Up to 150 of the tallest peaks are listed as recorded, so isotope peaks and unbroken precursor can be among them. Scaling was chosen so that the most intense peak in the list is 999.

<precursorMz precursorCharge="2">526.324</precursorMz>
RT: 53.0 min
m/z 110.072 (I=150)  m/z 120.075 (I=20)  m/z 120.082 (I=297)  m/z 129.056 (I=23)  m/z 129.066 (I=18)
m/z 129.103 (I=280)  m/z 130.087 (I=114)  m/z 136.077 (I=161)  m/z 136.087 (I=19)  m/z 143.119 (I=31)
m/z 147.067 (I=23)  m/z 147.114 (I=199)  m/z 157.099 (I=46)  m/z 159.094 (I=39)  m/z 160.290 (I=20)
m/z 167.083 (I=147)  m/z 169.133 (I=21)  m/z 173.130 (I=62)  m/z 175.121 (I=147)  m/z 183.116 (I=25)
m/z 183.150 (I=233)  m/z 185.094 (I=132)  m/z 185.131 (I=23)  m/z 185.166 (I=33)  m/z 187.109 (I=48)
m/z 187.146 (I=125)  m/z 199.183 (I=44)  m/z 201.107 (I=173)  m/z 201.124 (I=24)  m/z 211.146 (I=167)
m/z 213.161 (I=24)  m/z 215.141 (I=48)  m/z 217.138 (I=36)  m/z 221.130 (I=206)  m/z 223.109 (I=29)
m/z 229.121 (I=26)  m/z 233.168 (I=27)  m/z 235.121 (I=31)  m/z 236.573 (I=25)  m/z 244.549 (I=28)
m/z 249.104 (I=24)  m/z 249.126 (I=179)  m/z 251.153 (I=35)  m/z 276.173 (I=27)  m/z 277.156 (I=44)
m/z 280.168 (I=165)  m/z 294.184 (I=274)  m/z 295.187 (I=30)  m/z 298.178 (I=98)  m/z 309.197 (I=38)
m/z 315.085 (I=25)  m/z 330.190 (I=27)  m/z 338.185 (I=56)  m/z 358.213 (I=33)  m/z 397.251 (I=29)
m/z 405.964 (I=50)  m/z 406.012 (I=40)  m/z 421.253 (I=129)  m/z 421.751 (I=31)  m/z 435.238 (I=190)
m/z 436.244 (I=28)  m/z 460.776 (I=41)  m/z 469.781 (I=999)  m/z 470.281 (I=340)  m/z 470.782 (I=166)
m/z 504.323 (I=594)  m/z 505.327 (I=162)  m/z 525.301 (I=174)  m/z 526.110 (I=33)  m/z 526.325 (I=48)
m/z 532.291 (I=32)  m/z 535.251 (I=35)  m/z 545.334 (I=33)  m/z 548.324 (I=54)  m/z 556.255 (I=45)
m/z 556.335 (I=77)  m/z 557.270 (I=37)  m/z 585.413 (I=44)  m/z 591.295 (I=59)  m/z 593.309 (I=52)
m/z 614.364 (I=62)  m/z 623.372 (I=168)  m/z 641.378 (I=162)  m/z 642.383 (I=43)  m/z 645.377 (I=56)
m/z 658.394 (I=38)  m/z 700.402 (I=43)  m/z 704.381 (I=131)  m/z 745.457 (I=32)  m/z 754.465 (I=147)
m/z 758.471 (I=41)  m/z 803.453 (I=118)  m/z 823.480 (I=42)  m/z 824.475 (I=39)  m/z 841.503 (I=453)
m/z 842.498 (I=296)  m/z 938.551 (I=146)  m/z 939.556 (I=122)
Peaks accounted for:
  110.072 imm H
  120.082 imm F
  129.103 y1-H2O
  130.087 y1-NH3
  147.114 y1
  157.099 int PS-CO
  167.083 int PS-H2O
  173.130 int SI-CO
  183.116 int SI-H2O
  183.150 a2
  185.094 int PS
  201.124 int SI
  211.146 b2
  235.121 int HP
  251.153 int IH
  276.173 y2-H2O
  277.156 y2-NH3
  280.168 b3-H2O
  294.184 y2
  295.187 y2 iso1
  298.178 b3
  338.185 int SIH
  358.213 int PIF
  421.253 y7++
  421.751 y7++ iso1
  435.238 int PSIH
  436.244 int PSIH iso1
  460.776 y8-H2O++
  469.781 y8++
  470.281 y8++ iso1
  470.782 y8++ iso2
  504.323 y4
  505.327 y4 iso1
  526.325 prec++
  532.291 int PSIHP
  548.324 b5
  641.378 y5
  642.383 y5 iso1
  645.377 b6
  754.465 y6
  841.503 y7
  938.551 y8
  939.556 y8 iso1
Likeliest peptide: LPSIHPIFK
P(correct): 0.99
PTMs: none; Formula: C52H82N12O11; Monoisotopic mass: 1050.6226 Da; Matched intensity: 66%; Bonds covered: 8 of 8; Stretches of unproven order: none

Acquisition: Organism(s): Homo sapiens. The peptide ions were fragmented by HCD.